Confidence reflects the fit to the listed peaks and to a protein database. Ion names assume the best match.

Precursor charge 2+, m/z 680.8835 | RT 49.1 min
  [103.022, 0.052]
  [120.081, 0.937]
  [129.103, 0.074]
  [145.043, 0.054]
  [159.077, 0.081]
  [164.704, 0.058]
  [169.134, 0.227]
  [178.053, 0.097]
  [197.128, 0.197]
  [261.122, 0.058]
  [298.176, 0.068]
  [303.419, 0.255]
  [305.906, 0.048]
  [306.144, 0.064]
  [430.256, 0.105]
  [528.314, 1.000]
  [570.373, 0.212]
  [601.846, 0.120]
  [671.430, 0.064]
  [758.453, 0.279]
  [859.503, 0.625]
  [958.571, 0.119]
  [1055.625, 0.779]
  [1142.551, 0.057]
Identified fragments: {"570.373": "y5", "671.430": "y6 +T", "758.453": "y7 +S", "859.503": "y8 +T", "430.256": "y8²⁺", "958.571": "y9 +V", "1055.625": "y10 +P", "528.314": "y10²⁺", "601.846": "y11²⁺ +F", "159.077": "b2 +SA", "306.144": "b3 +F", "169.134": "internal-PV-CO", "197.128": "internal-PV", "298.176": "internal-PVT", "120.081": "immonium F"}
Best match: SAFPVTSTPVKAR
ID confidence: confident, 99%
Monoisotopic mass: 1359.7510 Da; Mass error: +1.0 ppm; Intensity explained: 87%; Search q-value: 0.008; Precursor neutral mass: 1359.752 Da; Peptide ends: one end was not made by the enzyme

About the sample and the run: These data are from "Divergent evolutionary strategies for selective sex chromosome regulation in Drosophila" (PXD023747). Sample organism: Drosophila virilis. Sample conditions: treatment: FLAG pull-down of MSL2vir-FLAG; extract: anti-FLAG affinity purification, on-bead tryptic digest. Digestion of the proteins employed trypsin. The mass spectrometer used was Q Exactive HF, with HCD as the fragmentation method.